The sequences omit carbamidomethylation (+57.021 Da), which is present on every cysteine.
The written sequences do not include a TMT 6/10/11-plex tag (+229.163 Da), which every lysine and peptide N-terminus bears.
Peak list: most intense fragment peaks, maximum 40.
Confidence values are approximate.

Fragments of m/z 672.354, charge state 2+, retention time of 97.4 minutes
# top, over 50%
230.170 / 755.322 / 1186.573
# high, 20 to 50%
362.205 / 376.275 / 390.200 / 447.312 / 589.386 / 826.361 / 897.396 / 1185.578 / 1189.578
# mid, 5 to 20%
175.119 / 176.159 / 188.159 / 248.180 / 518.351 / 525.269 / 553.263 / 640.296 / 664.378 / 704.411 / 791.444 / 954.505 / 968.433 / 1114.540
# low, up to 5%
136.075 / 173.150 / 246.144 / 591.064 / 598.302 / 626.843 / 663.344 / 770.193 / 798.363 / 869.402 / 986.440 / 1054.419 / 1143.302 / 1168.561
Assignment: CYSDAAAK, probability 99%
Formula: C52[13C]8H96N12[15N]2O18S | Calculated mass: 1342.6957 Da | Matched intensity: 70% | Bonds covered: 7 of 7 | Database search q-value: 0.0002 | Organism: Homo sapiens | Observed mass: 1342.693 Da | Residues whose order the peaks leave open: none
Assignments: 136.075 [Y immonium]; 230.170 [tag ion]; 362.205 [a1]; 376.275 [y1]; 390.200 [b1]; 447.312 [y2]; 518.351 [y3]; 525.269 [a2]; 553.263 [b2]; 589.386 [y4]; 640.296 [b3]; 663.344 [parent-18^2]; 704.411 [y5]; 755.322 [b4]; 791.444 [y6]; 798.363 [a5]; 826.361 [b5]; 869.402 [a6]; 897.396 [b6]; 954.505 [y7]; 968.433 [b7]

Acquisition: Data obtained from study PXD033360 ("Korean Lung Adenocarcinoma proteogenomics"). Sample origin: Homo sapiens. Recorded for this sample: material: lung tissue; clinical group: never-smoker lung adenocarcinoma without EGFR or ALK alteration; extract: tryptic peptides, high-pH reversed-phase fraction, global proteome; fraction: 13. The peptides come from proteins digested with trypsin. Instrument = Q Exactive; fragmentation = HCD.